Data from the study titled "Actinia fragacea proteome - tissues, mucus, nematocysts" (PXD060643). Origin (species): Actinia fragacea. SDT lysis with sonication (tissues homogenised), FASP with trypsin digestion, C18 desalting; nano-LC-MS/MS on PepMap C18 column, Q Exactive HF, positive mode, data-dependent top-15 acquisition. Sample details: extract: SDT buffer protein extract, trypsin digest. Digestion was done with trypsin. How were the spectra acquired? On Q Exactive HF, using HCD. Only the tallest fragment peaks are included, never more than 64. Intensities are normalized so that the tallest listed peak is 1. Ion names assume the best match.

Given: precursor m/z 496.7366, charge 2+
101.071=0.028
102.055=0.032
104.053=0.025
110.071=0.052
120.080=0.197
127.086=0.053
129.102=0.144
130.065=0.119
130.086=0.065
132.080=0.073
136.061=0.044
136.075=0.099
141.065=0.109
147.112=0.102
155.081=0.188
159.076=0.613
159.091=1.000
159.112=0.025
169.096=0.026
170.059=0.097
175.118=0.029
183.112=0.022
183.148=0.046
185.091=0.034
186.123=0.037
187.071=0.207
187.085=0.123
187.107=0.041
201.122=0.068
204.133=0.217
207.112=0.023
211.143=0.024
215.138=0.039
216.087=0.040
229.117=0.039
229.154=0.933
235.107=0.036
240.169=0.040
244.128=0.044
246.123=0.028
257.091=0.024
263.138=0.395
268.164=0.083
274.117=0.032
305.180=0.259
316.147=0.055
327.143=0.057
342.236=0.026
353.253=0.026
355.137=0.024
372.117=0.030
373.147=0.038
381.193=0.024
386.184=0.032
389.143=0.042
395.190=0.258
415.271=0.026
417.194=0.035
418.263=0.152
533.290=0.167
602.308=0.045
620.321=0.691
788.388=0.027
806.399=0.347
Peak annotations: y1 = 147.112, y2 = 204.133, y3 = 305.180, y4 = 418.263, y5 = 533.290, y6 = 620.321, y7 = 806.399, b2 = 187.071, b3 = 373.147, y1-H2O = 129.102, y1-NH3 = 130.086, y2-H2O = 186.123, y2-NH3 = 187.107, y4-NH3²⁺ = 201.122, y6-H2O = 602.308, y7-H2O = 788.388, y7-NH3²⁺ = 395.190, b3-H2O = 355.137, a2 = 159.076, internal-LT = 215.138, internal-DL = 229.117, internal-WS-CO = 246.123, internal-WS = 274.117, internal-SDL = 316.147, internal-WSD = 389.143, internal-SDLT = 417.194, imm. W = 159.091
Possible sequences:
* DAWSDLTGK - 0.99
Precursor error: -2.4 ppm
Bond coverage: 7 of 8
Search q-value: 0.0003
From protein: Enolase (LOC116297526, A0A6P8I1G4)
Protein positions: 349-357
Observed mass: 991.459 Da
Termini: one end was not made by the enzyme
Residues the ladder does not order: D1-A2